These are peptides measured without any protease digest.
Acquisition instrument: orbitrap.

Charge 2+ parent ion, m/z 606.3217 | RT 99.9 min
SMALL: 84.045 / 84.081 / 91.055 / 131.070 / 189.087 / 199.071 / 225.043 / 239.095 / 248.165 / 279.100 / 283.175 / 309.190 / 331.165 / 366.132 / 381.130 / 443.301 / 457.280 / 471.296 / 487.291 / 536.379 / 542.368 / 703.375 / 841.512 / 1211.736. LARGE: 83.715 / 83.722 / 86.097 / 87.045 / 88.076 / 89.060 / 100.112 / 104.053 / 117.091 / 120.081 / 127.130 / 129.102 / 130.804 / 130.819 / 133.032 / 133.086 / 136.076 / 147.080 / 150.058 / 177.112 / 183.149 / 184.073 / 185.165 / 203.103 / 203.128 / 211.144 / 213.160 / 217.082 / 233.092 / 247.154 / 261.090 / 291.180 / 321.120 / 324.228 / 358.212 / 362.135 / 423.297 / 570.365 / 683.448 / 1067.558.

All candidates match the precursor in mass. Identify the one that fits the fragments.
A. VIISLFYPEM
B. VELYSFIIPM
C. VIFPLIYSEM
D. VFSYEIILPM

Answer: C
Matched b and y fragment ions: 3 for A, 1 for B, 7 for C and 1 for D.

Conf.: almost certain, 99%
Annotation:
84.045	imm E-18
86.097	imm L/I
104.053	imm M
120.081	imm F
136.076	imm Y
150.058	y1
185.165	a2
213.160	b2
261.090	y2-18
279.100	y2
324.228	int PLI
358.212	int IFP
366.132	y3
457.280	b4
471.296	int IFPL
487.291	int PLIY
542.368	a5
570.365	b5
683.448	b6